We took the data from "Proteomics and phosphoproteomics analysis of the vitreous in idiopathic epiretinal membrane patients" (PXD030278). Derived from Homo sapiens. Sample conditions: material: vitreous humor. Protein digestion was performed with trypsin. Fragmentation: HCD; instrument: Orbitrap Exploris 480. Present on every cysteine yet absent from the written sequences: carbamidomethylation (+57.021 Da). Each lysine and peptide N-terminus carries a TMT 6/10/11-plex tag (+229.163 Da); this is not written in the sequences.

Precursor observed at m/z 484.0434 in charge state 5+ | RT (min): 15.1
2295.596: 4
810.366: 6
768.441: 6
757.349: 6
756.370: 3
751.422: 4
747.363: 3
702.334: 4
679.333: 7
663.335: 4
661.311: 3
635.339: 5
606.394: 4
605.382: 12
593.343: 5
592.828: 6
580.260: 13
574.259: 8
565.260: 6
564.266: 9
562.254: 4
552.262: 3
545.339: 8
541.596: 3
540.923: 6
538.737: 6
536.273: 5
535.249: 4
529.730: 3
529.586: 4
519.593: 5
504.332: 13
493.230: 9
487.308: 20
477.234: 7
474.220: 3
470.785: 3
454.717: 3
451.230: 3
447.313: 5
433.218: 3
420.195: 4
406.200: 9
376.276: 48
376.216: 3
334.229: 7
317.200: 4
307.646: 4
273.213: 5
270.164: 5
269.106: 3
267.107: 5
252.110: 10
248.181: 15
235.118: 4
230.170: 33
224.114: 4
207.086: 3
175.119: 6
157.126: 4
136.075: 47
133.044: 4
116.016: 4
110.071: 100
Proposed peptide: SCSVM[Oxidation]HEALHNHYTQK (prob. 99%)
Share of listed intensity explained: 66% | Bond coverage: 12 of 15 | Termini: one end was not made by the enzyme | Residues the ladder does not order: L9-H12
Peak identities:
| m/z | ion |
|---|---|
| 110.071 | imm. H |
| 376.276 | y1+ |
| 136.075 | imm. Y |
| 230.170 | cleaved tag |
| 487.308 | y2-NH3+ |
| 504.332 | y2+ |
| 605.382 | y3+ |
| 252.110 | internal HN |
| 564.266 | b3+ |
| 574.259 | b8++ |
| 477.234 | b2+ |
| 768.441 | y4+ |
| 810.366 | b5+ |
| 565.260 | b8-H2O++ |
| 538.737 | b7++ |
| 536.273 | y11+++ |
| 635.339 | y8++ |
| 267.107 | internal HE |
| 224.114 | internal HN-CO |
| 751.422 | y4-NH3+ |
| 317.200 | b1+ |
| 133.044 | imm. C(cam) |
| 663.335 | b4+ |
| 451.230 | internal HEAL |
| 376.216 | y4-NH3++ |
| 474.220 | b6++ |
| 529.730 | b7-H2O++ |